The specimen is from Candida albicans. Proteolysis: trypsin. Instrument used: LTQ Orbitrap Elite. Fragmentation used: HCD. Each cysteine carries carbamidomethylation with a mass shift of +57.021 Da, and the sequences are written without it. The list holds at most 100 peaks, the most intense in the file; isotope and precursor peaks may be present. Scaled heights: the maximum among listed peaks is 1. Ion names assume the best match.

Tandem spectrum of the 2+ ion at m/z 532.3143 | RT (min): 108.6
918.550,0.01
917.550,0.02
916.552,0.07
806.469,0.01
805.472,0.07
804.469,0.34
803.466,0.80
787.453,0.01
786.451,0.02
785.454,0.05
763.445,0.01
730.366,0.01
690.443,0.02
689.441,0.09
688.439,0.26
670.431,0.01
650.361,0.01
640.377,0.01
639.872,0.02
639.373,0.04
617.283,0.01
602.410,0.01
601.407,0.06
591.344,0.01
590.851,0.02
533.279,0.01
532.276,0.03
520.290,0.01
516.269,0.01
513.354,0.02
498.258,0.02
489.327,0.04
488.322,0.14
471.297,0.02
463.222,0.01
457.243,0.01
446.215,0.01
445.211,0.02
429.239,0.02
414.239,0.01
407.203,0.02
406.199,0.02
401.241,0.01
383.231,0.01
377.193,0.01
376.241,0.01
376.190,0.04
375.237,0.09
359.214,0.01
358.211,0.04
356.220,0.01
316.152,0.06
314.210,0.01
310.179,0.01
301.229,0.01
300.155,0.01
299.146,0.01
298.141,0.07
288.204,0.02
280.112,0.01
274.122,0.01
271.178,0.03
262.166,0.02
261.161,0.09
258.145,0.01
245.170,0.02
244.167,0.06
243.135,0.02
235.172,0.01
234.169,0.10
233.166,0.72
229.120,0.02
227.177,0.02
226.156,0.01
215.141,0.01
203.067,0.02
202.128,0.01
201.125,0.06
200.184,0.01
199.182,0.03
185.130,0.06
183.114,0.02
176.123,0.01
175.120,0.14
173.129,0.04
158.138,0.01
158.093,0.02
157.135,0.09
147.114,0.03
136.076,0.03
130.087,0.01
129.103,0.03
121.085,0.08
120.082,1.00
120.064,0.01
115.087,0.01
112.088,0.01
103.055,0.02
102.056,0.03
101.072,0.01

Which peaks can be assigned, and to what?
y1 = 175.120 | y2 = 288.204 | y3 = 375.237 | y4 = 488.322 | y5 = 601.407 | y6 = 688.439 | y7 = 803.466 | y8 = 916.552 | b2 = 261.161 | b3 = 376.190 | b4 = 463.222 | y1-NH3 = 158.093 | y2-NH3 = 271.178 | y3-NH3 = 358.211 | y4-NH3 = 471.297 | y6-H2O = 670.431 | y7-H2O = 785.454 | b4-H2O = 445.211 | a2 = 233.166 | int(SL-CO) = 173.129 | int(SL-H2O) = 183.114 | int(LI-CO) = 199.182 | int(SL) = 201.125 | int(DS) = 203.067 | int(LI) = 227.177 | int(ID) = 229.120 | int(IDS-H2O) = 298.141 | int(SLI) = 314.210 | int(IDS) = 316.152 | int(SLIS) = 401.241 | int(IDSL) = 429.239 | imm. R-NH3 = 112.088 | imm. F = 120.082 | imm. F iso1 = 121.085 | y1 iso1 = 176.123 | int(LI-CO) iso1 = 200.184 | int(SL) iso1 = 202.128 | a2 iso1 = 234.169 | a2 iso2 = 235.172 | b2 iso1 = 262.166 | int(IDS-H2O) iso1 = 299.146 | y3-NH3 iso1 = 359.214 | y3 iso1 = 376.241 | b3 iso1 = 377.193 | y4 iso1 = 489.327 | y5 iso1 = 602.410 | y6 iso1 = 689.441 | y6 iso2 = 690.443 | y7-H2O iso1 = 786.451 | y7-H2O iso2 = 787.453 | y7 iso1 = 804.469 | y7 iso2 = 805.472 | y7 iso3 = 806.469 | y8 iso1 = 917.550 | y8 iso2 = 918.550

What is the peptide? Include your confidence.
FIDSLISIR - near certain

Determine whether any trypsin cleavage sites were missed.
No.

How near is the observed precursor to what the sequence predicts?
The expected m/z is 532.3109, making the error +6.3 ppm.

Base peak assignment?
The signal at m/z 120.082 is annotated imm. F: the immonium ion of phenylalanine.

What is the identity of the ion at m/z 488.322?
The identity of the m/z 488.322 peak is y4: the last 4 residues (ISIR), charge 1+.